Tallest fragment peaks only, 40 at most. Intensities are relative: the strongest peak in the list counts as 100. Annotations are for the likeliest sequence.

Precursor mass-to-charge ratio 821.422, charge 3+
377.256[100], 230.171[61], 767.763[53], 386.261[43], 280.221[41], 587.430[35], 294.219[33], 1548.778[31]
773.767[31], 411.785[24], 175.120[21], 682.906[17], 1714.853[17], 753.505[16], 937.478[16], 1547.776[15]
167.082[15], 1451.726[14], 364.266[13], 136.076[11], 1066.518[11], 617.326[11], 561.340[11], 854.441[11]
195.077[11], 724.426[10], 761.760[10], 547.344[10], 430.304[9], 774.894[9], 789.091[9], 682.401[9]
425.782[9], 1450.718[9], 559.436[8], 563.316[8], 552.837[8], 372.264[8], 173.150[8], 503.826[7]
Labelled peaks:
b3-H3PO4++: 377.26
whole tag: 230.17
b1: 587.43
b1++: 294.22
y1: 175.12
b3-H3PO4: 753.51
y8-CH4SO: 937.48
y14-CH4SO: 1547.78
y13-CH4SO 13C: 1451.73
Imm-Y: 136.08
y9-CH4SO: 1066.52
b7-H3PO4++: 561.34
y7: 854.44
b9-H3PO4++: 682.40
b4-H3PO4++: 425.78
y13-CH4SO: 1450.72
a1: 559.44
y5: 563.32
Plausible peptides:
* [TMT6plex]-K[TMT6plex]PS[Phospho]PPSSLEM[Oxidation]YQTLSSR: high, 98%
Modified residues: a TMT 6/10/11-plex tag on the N-terminus, a TMT 6/10/11-plex tag on K1, phosphorylation on S3 and oxidation on M10 | Formula: C98[13C]8H175N24[15N]2O36PS | Share of listed intensity explained: 50% | Taxon: Mus musculus | Observed mass: 2461.244 Da | Residues the ladder does not order: P2-M10, Y11-Q12, T13-S16

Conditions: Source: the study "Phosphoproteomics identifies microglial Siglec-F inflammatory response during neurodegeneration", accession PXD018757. The origin of the sample is Mus musculus. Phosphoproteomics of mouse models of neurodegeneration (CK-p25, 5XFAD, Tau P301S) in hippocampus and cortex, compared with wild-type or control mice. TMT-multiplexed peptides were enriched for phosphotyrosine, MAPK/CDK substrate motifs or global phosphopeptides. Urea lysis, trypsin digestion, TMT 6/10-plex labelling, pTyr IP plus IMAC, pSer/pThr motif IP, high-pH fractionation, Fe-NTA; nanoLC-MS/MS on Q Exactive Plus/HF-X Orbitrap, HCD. Experimental condition: method: TMT labelled, phosphopeptide enrichment, LC-MS/MS. Digestion protease: trypsin. Precursors were fragmented using HCD.